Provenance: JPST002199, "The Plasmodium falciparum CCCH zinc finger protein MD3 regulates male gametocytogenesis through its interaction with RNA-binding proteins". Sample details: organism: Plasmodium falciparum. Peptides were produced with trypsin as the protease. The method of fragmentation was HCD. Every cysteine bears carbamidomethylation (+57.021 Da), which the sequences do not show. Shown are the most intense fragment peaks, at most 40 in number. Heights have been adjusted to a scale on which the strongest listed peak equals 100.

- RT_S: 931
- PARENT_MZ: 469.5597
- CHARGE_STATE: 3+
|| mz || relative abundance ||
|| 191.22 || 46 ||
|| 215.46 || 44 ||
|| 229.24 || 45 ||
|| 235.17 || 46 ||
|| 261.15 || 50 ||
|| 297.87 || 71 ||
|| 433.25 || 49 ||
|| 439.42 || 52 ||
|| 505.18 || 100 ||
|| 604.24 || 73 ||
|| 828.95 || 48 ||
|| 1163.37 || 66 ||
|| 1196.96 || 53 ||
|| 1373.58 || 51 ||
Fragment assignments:
261.15	y2 +NK
505.18	b4
604.24	b5 +V
Call: DDHHVISNEVNK
Chance of being right: 90%
Close rivals: n/a
PTMs: none; Theoretical neutral mass: 1405.6586 Da; Precursor mass error: -0.9 ppm; Intensity explained: 28%; Cleavages seen: 3 of 11; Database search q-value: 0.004; Measured neutral mass: 1405.657 Da; Order not shown by the fragments: D1-H4, I6-V10, N11-K12